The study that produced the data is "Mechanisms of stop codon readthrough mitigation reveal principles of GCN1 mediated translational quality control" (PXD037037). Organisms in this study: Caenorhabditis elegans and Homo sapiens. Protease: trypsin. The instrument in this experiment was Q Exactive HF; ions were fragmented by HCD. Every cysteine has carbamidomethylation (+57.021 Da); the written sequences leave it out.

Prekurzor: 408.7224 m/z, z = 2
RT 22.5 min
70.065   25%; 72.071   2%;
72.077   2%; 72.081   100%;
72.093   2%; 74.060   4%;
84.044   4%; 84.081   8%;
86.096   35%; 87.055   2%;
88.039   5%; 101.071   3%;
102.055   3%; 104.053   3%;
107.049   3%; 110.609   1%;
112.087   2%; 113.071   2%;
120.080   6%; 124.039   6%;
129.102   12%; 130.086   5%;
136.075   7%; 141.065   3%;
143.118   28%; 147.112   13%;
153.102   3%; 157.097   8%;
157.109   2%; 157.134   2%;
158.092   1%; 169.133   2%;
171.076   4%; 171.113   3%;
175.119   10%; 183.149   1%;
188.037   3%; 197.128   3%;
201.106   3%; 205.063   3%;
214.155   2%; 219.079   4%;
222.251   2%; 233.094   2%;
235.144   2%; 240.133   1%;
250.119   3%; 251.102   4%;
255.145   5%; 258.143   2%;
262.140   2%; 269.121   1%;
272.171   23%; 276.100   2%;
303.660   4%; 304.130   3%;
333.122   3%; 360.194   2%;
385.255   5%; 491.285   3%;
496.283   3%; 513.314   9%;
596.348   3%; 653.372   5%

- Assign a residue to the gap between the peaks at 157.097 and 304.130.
  The difference is 147.033, which corresponds to methionine (M) with oxidation, residue mass 147.035.

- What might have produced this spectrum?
  VGM(ox)QIPR (confidence 99%)

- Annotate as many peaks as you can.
  imm. P at 70.065, imm. V at 72.081, imm. Q-NH3 at 84.044, imm. L/I at 86.096, imm. Q at 101.071, imm. M at 104.053, imm. R-NH3 at 112.087, a2 at 129.102, b2 at 157.097, y1-H2O at 157.109, y1-NH3 at 158.092, y1 at 175.119, int(GM(ox)) at 205.063, b3-CH4SO at 240.133, y2-NH3 at 255.145, y2 at 272.171, int(M(ox)Q) at 276.100, b3 at 304.130, int(GM(ox)Q) at 333.122, y3 at 385.255, y4-NH3 at 496.283, y4 at 513.314, y5-CH4SO at 596.348, y6-CH4SO at 653.372

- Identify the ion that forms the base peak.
  The signal at m/z 72.081 is annotated imm. V: the immonium ion of valine.

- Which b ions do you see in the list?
  b2 and b3.

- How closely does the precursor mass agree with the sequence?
  m/z (calc) = 408.7235; error = -2.6 ppm.

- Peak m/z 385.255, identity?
  m/z 385.255 corresponds to y3, i.e. the last 3 residues (IPR), charge 1+.